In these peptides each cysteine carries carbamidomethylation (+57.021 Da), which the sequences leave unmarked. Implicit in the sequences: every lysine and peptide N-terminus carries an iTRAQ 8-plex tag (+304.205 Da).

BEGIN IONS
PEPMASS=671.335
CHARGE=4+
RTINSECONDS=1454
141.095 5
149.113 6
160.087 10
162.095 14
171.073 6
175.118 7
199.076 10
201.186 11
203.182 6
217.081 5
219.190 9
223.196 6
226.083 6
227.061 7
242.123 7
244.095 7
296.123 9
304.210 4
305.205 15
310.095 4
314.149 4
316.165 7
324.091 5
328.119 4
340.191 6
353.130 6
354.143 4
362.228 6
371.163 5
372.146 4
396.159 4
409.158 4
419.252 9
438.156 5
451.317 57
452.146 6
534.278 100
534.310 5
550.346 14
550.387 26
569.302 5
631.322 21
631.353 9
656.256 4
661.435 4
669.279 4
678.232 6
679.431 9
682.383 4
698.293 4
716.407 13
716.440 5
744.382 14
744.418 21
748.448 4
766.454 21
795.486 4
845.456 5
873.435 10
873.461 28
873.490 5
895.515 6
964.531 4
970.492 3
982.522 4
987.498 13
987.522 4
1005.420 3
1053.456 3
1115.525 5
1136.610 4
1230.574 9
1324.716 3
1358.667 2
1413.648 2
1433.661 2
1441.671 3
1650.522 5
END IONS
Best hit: GGDPLENQDQTSGPSESEVK
Est. probability: 99%
PTMs: only the fixed ones
Formula: C97[13C]14H180N30[15N]2O44
Monoisotopic mass: 2681.3242 Da
Intensity explained: 47%
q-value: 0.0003
Fragment annotation:
217.08 → internal-SE
362.23 → b1
419.25 → b2
451.32 → y1
534.28 → b3
550.39 → y2
679.43 → y3
744.42 → b5
748.45 → y4-H2O
766.45 → y4
873.46 → b6
895.52 → y5
964.53 → y6-H2O
970.49 → b7-NH3
982.52 → y6
987.50 → b7
1136.61 → y8
1230.57 → b9
1358.67 → b10
1441.67 → b11-H2O

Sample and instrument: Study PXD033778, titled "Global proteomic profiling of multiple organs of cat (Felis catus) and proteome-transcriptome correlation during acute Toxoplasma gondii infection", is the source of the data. Species sampled: Felis catus. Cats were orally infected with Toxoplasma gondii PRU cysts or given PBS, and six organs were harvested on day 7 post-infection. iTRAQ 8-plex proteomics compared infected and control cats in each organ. Sample conditions: time: 7 days post-infection. Digestion of the proteins employed trypsin. The experiment used TripleTOF 5600 as its mass spectrometer.